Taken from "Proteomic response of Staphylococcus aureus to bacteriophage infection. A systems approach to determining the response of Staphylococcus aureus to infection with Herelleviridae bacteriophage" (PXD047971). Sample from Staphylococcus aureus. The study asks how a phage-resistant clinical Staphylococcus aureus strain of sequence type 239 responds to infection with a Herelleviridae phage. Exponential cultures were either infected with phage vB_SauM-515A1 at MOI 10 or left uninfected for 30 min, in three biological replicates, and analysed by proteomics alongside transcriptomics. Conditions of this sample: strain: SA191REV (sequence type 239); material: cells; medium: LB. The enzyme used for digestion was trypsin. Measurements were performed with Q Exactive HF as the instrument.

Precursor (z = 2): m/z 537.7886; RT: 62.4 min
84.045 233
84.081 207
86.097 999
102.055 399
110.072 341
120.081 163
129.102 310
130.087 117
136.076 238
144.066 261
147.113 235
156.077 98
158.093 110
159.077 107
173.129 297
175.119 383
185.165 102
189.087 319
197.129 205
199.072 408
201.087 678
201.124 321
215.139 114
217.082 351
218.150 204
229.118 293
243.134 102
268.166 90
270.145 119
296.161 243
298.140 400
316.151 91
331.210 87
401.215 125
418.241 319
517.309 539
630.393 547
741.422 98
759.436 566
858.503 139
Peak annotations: 86.097: imm L/I, 759.436: y7+, 630.393: y6+, 517.309: y5+, 199.072: b2-H2O+, 298.140: b3-H2O+, 102.055: imm E, 175.119: y1+, 217.082: b2+, 201.124: int(TV), 418.241: y4+, 189.087: a2+, 173.129: int(TV-CO), 229.118: int(VE), 84.045: imm E-H2O, 858.503: y8+, 401.215: y4-NH3+, 215.139: int(EI-CO), 158.093: y1-NH3+, 243.134: int(EI), 741.422: y7-H2O+, 316.151: b3+, 331.210: y3+
ID: DTVEIVSGVR
ID confidence: high
Could also be: none
Chemical formula: C45H79N13O17
Calculated monoisotopic mass: 1073.5717 Da
Observed mass: 1073.563 Da